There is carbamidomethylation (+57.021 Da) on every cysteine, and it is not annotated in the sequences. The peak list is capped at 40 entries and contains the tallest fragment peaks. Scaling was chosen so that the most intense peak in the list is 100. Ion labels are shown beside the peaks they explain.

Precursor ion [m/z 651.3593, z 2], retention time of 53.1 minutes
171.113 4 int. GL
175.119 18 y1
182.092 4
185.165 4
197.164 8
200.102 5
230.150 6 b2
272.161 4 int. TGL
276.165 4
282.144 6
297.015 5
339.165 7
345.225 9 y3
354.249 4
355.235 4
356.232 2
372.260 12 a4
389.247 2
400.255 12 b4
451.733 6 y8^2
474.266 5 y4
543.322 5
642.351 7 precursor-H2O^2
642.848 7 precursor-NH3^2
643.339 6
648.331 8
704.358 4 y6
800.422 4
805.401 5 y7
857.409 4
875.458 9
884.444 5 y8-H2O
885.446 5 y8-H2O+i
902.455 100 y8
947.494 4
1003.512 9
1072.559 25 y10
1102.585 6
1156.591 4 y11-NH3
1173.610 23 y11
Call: KTGLPTTEEGLR
How sure: 0.99
Modifications: none; Elemental formula: C55H96N16O20; Calculated monoisotopic mass: 1300.6987 Da; Precursor error: +4.1 ppm; Matched intensity: 70%; Backbone bonds with an ion: 8 of 11; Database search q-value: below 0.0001; Protein match: Carbamoyl phosphate synthase large chain (carB, Q5LUX9); Location: 500-511; Observed mass: 1300.704 Da; Residues the ladder does not order: G3-L4, T7-E8, G10-L11

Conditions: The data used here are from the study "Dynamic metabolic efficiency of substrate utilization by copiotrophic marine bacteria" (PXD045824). The study's record names Alteromonas macleodii and Ruegeria pomeroyi DSS-3. Sample details: strain: DSS-3; material: cells; medium: acetate. The peptides come from proteins digested with trypsin. Mass spectrometer used: Orbitrap Fusion.